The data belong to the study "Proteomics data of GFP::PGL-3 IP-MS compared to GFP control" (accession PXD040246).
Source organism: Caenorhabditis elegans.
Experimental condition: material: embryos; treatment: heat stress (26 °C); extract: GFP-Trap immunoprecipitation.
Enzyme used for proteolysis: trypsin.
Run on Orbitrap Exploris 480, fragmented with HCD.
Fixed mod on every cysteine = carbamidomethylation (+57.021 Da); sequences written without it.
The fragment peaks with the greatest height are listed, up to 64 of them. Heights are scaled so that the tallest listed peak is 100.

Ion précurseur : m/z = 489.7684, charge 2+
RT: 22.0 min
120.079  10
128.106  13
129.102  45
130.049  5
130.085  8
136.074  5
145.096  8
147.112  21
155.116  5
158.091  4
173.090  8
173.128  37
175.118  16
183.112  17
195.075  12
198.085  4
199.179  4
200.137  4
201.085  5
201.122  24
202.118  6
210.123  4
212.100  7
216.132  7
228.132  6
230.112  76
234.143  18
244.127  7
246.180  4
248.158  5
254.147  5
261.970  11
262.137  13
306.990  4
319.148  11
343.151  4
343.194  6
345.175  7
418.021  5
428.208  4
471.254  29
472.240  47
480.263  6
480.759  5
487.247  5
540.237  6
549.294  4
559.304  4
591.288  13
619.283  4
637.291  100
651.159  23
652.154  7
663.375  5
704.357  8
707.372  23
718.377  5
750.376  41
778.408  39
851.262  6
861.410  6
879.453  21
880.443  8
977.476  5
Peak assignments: {"129.10": "y1-18", "778.41": "y8", "173.13": "a2", "201.12": "b2", "707.37": "y7", "879.45": "y9", "147.11": "y1", "183.11": "b2-18", "130.09": "y1-17", "244.13": "int. SGV", "343.19": "int. SGVV", "254.15": "b3-18", "480.76": "p-18^2", "246.18": "y2"}
Candidates:
1. VTASMSGVVK, probability 99%
Modified residues: none | From protein: Charged multivesicular body protein 1b (did-2, Q9TXI3) | Residues whose order the peaks leave open: S4-V8